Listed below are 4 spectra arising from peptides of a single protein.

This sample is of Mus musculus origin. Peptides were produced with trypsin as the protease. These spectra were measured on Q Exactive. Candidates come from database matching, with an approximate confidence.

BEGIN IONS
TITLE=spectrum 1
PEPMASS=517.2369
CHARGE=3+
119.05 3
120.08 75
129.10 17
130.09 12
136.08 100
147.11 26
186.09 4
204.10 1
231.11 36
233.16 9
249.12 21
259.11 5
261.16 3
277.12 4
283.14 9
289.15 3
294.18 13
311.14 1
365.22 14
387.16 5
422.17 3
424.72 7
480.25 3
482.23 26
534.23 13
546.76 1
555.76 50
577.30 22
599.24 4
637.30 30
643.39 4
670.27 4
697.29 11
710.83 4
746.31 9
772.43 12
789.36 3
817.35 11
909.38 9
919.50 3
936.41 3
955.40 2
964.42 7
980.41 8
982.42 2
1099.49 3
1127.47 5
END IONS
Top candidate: EFYFDRDPDAFK
Probability correct: 99%
Fragment ions:
| m/z | ion |
|---|---|
| 147.11 | y1 |
| 294.18 | y2 |
| 365.22 | y3 |
| 480.25 | y4 |
| 577.30 | y5 |
| 289.15 | y5 2+ |
| 424.72 | y7 2+ |
| 482.23 | y8 2+ |
| 555.76 | y9 2+ |
| 637.30 | y10 2+ |
| 710.83 | y11 2+ |
| 277.12 | b2 |
| 129.10 | y1-H2O |
| 130.09 | y1-NH3 |
| 546.76 | y9-H2O 2+ |
| 259.11 | b2-H2O |
| 422.17 | b3-H2O |
| 955.40 | b7-H2O |
| 249.12 | a2 |
| 283.14 | internal FY-CO |
| 311.14 | internal FY |
| 387.16 | internal DRD |
| 534.23 | internal FDRD |
| 120.08 | imm. F |
| 136.08 | imm. Y |

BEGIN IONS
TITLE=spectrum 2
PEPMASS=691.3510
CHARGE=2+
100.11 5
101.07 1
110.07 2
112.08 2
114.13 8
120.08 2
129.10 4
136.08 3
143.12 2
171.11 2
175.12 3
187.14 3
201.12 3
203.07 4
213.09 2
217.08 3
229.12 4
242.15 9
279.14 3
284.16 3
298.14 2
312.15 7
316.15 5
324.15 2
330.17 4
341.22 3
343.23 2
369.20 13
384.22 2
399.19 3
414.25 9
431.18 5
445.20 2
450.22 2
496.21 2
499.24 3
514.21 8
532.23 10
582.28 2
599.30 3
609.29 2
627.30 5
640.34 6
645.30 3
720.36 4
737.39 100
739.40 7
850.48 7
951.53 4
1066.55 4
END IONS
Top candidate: SDLDTLPPEPAAR
Probability correct: 99%
Fragment ions:
| m/z | ion |
|---|---|
| 175.12 | y1 |
| 414.25 | y4 |
| 640.34 | y6 |
| 737.39 | y7 |
| 369.20 | y7 2+ |
| 850.48 | y8 |
| 951.53 | y9 |
| 1066.55 | y10 |
| 203.07 | b2 |
| 316.15 | b3 |
| 431.18 | b4 |
| 532.23 | b5 |
| 645.30 | b6 |
| 720.36 | y7-NH3 |
| 298.14 | b3-H2O |
| 514.21 | b5-H2O |
| 627.30 | b6-H2O |
| 201.12 | internal DL-CO |
| 217.08 | internal DT |
| 229.12 | internal DL |
| 312.15 | internal LDT-H2O |
| 324.15 | internal PPE |
| 330.17 | internal LDT |

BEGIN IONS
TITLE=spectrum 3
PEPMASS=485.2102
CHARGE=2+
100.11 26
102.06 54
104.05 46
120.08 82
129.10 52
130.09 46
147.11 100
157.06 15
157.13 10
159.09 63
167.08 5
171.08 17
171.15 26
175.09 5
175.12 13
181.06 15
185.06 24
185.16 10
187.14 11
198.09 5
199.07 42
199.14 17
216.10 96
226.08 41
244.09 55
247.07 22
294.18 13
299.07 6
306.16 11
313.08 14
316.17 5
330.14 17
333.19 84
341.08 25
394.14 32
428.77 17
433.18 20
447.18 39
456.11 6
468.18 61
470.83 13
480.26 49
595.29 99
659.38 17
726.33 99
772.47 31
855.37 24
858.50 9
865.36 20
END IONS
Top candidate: NEMDFWK
Probability correct: 99%
Fragment ions:
| m/z | ion |
|---|---|
| 147.11 | y1 |
| 333.19 | y2 |
| 480.26 | y3 |
| 595.29 | y4 |
| 726.33 | y5 |
| 855.37 | y6 |
| 244.09 | b2 |
| 129.10 | y1-H2O |
| 130.09 | y1-NH3 |
| 316.17 | y2-NH3 |
| 226.08 | b2-H2O |
| 216.10 | a2 |
| 247.07 | internal MD |
| 394.14 | internal MDF |
| 102.06 | imm. E |
| 104.05 | imm. M |
| 120.08 | imm. F |
| 159.09 | imm. W |

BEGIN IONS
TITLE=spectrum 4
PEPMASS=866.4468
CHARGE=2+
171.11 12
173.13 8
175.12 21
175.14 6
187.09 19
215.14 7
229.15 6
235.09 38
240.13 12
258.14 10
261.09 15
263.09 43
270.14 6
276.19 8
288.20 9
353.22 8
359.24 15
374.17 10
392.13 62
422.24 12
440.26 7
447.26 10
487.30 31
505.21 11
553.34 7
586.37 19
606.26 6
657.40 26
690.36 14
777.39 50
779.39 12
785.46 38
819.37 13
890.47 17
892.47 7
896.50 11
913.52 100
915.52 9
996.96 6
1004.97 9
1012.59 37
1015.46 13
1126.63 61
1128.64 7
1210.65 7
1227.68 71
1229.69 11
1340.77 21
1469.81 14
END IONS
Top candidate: MMELTNVQQAVQALR
Probability correct: 99%
Fragment ions:
| m/z | ion |
|---|---|
| 175.12 | y1 |
| 288.20 | y2 |
| 359.24 | y3 |
| 487.30 | y4 |
| 586.37 | y5 |
| 657.40 | y6 |
| 785.46 | y7 |
| 913.52 | y8 |
| 1012.59 | y9 |
| 1126.63 | y10 |
| 1227.68 | y11 |
| 1340.77 | y12 |
| 1469.81 | y13 |
| 263.09 | b2 |
| 392.13 | b3 |
| 505.21 | b4 |
| 606.26 | b5 |
| 819.37 | b7 |
| 896.50 | y8-NH3 |
| 1210.65 | y11-NH3 |
| 235.09 | a2 |
| 171.11 | internal AV |
| 215.14 | internal LT |
| 261.09 | internal ME |
| 374.17 | internal MEL |

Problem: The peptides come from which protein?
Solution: Voltage-gated potassium channel regulatory subunit KCNF1 (Kcnf1, Q7TSH7).

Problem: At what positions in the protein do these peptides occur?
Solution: EFYFDRDPDAFK (76-87), NEMDFWK (111-117), MMELTNVQQAVQALR (279-293), SDLDTLPPEPAAR (446-458).

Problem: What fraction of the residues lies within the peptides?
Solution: Coverage = 47/493 residues = 10%.